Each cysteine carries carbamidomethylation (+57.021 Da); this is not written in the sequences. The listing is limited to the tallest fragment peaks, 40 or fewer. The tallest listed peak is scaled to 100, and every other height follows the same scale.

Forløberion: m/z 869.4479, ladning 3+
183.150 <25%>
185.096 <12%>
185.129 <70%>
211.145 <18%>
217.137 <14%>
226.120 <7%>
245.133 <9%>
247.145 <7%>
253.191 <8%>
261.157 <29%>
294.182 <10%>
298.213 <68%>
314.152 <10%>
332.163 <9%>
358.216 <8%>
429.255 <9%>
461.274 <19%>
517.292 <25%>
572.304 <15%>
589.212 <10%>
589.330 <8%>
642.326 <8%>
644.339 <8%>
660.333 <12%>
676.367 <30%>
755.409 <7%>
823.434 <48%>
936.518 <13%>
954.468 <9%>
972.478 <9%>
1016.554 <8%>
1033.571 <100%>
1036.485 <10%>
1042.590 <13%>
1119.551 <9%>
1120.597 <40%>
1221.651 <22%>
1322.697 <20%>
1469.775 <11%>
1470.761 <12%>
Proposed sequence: AILMSGAGTSTFFTTSPIFSQSINK, probability 99%
PTMs: none
Formula: C117H184N28O37S
Theoretical neutral mass: 2605.3098 Da
Bonds covered: 15 of 24
Protein match: Carboxylic ester hydrolase (JHE, Q8WSJ5)
Taxon: Bombyx mori
Measured neutral mass: 2605.322 Da
Fragment ions:
ion	m/z
internal-PI-CO	183.15
b2	185.13
internal-PI	211.15
internal-LM-CO	217.14
internal-LM	245.13
y2	261.16
b3	298.21
internal-LMS-H2O	314.15
internal-LMS	332.16
internal-ILM	358.22
b4	429.26
y4	461.27
y9++	517.29
y5-NH3	572.30
y5	589.33
b7	644.34
internal-PIFSQS	660.33
y6	676.37
y7	823.43
y8	936.52
b11-H2O	972.48
y9-NH3	1016.55
y9	1033.57
b12-H2O	1119.55
y10	1120.60
y11	1221.65
y12	1322.70
y13	1469.78

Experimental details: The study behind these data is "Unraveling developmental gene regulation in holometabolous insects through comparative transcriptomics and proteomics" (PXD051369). Sample organism: Bombyx mori. Enzymatic digestion was performed using trypsin. Run on Orbitrap Exploris 480, fragmented with HCD.